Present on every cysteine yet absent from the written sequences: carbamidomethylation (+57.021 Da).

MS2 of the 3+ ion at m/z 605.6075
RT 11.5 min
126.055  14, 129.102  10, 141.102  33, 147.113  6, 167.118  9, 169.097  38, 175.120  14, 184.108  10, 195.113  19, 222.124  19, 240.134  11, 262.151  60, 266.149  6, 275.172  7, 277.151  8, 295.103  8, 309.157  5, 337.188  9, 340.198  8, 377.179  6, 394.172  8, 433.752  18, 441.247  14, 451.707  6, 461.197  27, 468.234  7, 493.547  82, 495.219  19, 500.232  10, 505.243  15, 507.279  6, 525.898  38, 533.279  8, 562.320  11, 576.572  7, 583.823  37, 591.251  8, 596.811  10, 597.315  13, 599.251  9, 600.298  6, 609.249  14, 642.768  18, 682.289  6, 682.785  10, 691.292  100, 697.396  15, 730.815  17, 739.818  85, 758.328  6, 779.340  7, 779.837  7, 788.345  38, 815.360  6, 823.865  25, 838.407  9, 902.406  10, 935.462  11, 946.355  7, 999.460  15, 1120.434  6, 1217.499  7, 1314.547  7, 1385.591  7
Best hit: APAPPPSGSTSCGDRDSR (almost certain, 99%)
Modifications: only the fixed ones
Calculated mass: 1813.8013 Da
Mass error: -0.4 ppm
Explained intensity: 54%
Protein: Splicing factor, arginine/serine-rich 19 (SCAF1, Q9H7N4)
Observed mass: 1813.801 Da
Residues whose order the peaks leave open: A1-P2, G8-D14
Matched peaks: 175.120 is y1 +R; 262.151 is y2 +S; 377.179 is y3 +D; 533.279 is y4 +R; 599.251 is y11^2; 642.768 is y12^2 +S; 691.292 is y13^2 +P; 739.818 is y14^2 +P; 788.345 is y15^2 +P; 525.898 is y15^3; 823.865 is y16^2 +A; 169.097 is b2 +AP; 240.134 is b3 +A; 337.188 is b4 +P; 682.289 is y13-H2O^2; 682.785 is y13-NH3^2; 730.815 is y14-H2O^2; 779.340 is y15-H2O^2; 779.837 is y15-NH3^2; 222.124 is b3-H2O; 141.102 is a2; 167.118 is int PP-CO; 195.113 is int PP; 266.149 is int PAP

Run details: Species sampled: Homo sapiens. Recorded for this sample: clinical group: histologically normal; time: adult; material: CD4+ T cells; extract: basic reversed-phase peptide fractionation; method: basic reversed-phase fractionation, LTQ Orbitrap Elite; fraction: 05. Fragmentation by HCD.